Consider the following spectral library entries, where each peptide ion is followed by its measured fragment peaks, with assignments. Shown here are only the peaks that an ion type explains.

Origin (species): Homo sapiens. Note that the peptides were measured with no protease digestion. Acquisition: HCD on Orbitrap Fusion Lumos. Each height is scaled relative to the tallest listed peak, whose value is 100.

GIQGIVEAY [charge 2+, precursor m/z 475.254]
```
136.076 (63) = imm Y
143.118 (35) = a2
171.113 (17) = b2
182.081 (100) = y1
253.118 (35) = y2
281.161 (8) = b3-H2O
299.172 (16) = b3
300.155 (14) = int VEA
356.192 (21) = b4
441.282 (11) = a5
452.251 (17) = b5-NH3
469.274 (9) = b5
680.362 (36) = b7-NH3
```
Estimated probability: 99%

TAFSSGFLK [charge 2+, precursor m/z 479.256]
```
120.081 (82) = imm F
129.102 (26) = y1-H2O
145.097 (87) = a2
147.113 (14) = y1
173.092 (43) = b2
260.197 (9) = y2
292.128 (10) = int SGF
464.285 (6) = y4
551.319 (24) = y5
638.351 (63) = y6
767.412 (8) = y7-H2O
785.419 (100) = y7
856.454 (18) = y8
```
Estimated probability: 99%

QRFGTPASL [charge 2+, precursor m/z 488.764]
```
120.081 (5) = imm F
132.102 (32) = y1
141.102 (8) = int PA-CO
169.097 (14) = int PA
201.123 (15) = y2-H2O
219.134 (78) = y2
238.118 (7) = int GTP-H2O
256.129 (13) = int GTP
268.141 (5) = b2-NH3
272.160 (3) = y3-H2O
285.167 (7) = b2
286.650 (2) = b5-H2O++
295.657 (4) = b5++
335.177 (13) = b6-H2O++
344.182 (27) = b6++
369.213 (13) = y4-H2O
370.696 (10) = b7-H2O++
379.701 (8) = b7++
387.224 (19) = y4
414.211 (10) = b8-H2O++
423.216 (6) = b8++
471.248 (2) = b4-H2O
479.758 (6) = prec-H2O++
562.310 (18) = a5
572.294 (23) = b5-H2O
573.277 (14) = b5-NH3
590.305 (86) = b5
730.400 (60) = a7
740.385 (6) = b7-H2O
741.371 (11) = b7-NH3
758.395 (100) = b7
817.432 (15) = a8
827.416 (24) = b8-H2O
845.426 (34) = b8
```
Estimated probability: 99%

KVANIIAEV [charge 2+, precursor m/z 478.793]
```
118.086 (52) = y1
157.134 (3) = int IA-CO
173.092 (24) = int AE-CO
185.128 (6) = int IA
186.087 (6) = int AN
200.140 (3) = int NI-CO
200.175 (4) = a2
201.087 (63) = int AE
228.134 (4) = int NI
229.118 (80) = y2-H2O
247.129 (9) = y2
285.156 (3) = int VAN
299.171 (19) = int ANI
299.207 (4) = b3
300.155 (5) = y3-H2O
314.172 (6) = int IAE
318.166 (6) = y3
320.213 (12) = b6++
341.218 (5) = int NII
355.732 (4) = b7++
396.224 (10) = b4-NH3
398.239 (7) = int VANI
412.255 (16) = int ANII
413.252 (10) = b4
498.340 (20) = a5
509.308 (21) = b5-NH3
526.335 (100) = b5
611.425 (15) = a6
622.393 (11) = b6-NH3
639.419 (49) = b6
682.461 (13) = a7
693.431 (8) = b7-NH3
710.456 (65) = b7
811.509 (6) = a8
822.473 (6) = b8-NH3
839.499 (37) = b8
```
Estimated probability: 99%